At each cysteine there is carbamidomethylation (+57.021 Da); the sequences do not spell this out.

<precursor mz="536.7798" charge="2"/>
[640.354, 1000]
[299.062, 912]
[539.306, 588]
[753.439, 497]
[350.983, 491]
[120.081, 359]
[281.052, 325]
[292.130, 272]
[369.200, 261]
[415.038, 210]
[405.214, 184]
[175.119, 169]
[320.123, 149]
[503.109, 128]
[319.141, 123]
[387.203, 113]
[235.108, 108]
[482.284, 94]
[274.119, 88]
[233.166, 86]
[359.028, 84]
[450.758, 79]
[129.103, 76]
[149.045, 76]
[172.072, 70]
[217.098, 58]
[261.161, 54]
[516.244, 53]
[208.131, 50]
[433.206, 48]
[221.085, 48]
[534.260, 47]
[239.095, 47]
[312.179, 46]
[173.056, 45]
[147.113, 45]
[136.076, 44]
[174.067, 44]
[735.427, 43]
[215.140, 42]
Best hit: GN[Deamidated]FLTGLGHR
Match probability: 0.99
Modifications: deamidation on N2
Elemental formula: C47H73N15O14
Share of listed intensity explained: 57%
Bonds covered: 8 of 9
From protein: Beta-defensin 1 (DEFB1, P60022)
Location: 22-31
Organism: Homo sapiens
Neutral mass: 1071.545 Da
Residues the ladder does not order: G1-N2
Labelled peaks:
175.12 y1
312.18 y2
369.20 y3
482.28 y4
539.31 y5
640.35 y6
753.44 y7
450.76 y8++
173.06 b2
320.12 b3
433.21 b4
534.26 b5
735.43 y7-H2O
516.24 b5-H2O
292.13 a3
405.21 a4
215.14 internal-LT
233.17 internal-FL-CO
261.16 internal-FL
120.08 F immonium

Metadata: Species sampled: Homo sapiens. Peptide fragmentation: HCD.